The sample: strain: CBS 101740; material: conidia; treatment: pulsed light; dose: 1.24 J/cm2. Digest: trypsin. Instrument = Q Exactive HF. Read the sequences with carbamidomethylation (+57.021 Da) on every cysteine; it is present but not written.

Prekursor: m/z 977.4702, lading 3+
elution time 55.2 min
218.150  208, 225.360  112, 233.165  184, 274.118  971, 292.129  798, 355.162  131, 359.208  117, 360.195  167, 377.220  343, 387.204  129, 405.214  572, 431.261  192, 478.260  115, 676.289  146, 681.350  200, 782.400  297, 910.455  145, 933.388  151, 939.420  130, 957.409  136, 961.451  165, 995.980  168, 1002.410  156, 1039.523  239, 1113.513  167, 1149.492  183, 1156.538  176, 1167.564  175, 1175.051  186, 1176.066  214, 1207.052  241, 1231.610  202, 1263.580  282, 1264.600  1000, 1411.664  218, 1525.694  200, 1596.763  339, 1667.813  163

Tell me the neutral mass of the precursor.
(m/z − 1.00728) × 3 = 2929.389 Da.

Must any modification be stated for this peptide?
Yes, it is modified: oxidation on M9.

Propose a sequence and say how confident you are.
GSFIITSSM[Oxidation]SGHIANFPQEQTSYNVAK - 99%

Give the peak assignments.
* 218.150 = y2
* 274.118 = b3-H2O
* 292.129 = b3
* 355.162 = int(PQE)
* 377.220 = a4
* 387.204 = b4-H2O
* 405.214 = b4
* 431.261 = y4
* 681.350 = y6
* 782.400 = y7
* 910.455 = y8
* 995.980 = y18 2+
* 1039.523 = y9
* 1156.538 = y21 2+
* 1167.564 = y10
* 1175.051 = y22-CH4SO 2+
* 1207.052 = y22 2+
* 1263.580 = y23 2+
* 1264.600 = y11
* 1411.664 = y12
* 1596.763 = y14

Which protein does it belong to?
L-xylulose reductase (ASPBRDRAFT_46084, A0A1L9UB81), residues 191 to 217.

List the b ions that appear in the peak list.
b3 and b4.

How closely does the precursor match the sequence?
From the calculated m/z, 977.4712, an error of -1.0 ppm follows.